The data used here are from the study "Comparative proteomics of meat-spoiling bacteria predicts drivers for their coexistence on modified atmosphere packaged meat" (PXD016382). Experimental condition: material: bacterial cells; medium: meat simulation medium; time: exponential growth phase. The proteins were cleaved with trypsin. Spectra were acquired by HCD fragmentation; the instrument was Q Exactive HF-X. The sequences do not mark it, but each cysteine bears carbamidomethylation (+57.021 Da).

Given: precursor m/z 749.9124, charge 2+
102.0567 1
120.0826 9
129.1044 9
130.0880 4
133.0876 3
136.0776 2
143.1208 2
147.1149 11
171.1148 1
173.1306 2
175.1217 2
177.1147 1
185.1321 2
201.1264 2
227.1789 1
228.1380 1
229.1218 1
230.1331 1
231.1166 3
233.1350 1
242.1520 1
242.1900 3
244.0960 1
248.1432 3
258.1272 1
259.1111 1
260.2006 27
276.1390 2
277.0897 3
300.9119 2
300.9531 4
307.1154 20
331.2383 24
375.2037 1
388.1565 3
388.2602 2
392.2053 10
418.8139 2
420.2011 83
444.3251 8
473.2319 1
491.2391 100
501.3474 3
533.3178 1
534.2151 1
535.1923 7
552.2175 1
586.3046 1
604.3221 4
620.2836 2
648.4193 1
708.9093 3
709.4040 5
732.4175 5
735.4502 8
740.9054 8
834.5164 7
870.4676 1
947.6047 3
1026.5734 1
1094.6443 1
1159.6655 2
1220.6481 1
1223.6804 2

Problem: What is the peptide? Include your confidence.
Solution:
  QFEM(+15.99)IVSFLGAIK [confident]

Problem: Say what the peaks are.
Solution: 147.1149: y1 | 260.2006: y2 | 331.2383: y3 | 388.2602: y4 | 501.3474: y5 | 648.4193: y6 | 735.4502: y7 | 834.5164: y8 | 947.6047: y9 | 1094.6443: y10 | 1223.6804: y11 | 276.1390: b2 | 552.2175: b4 | 129.1044: y1-18 | 130.0880: y1-17 | 242.1900: y2-18 | 258.1272: b2-18 | 259.1111: b2-17 | 388.1565: b3-17 | 534.2151: b4-18 | 535.1923: b4-17 | 248.1432: a2 | 740.9054: p-18(2+) | 242.1520: int LGA | 102.0567: immonium E | 120.0826: immonium F

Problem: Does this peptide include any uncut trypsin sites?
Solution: It has none.

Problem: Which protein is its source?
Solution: D-alanine--D-alanyl carrier protein ligase (dltA, A0A1D2LZF9, Brochothrix thermosphacta), residues 62 to 74.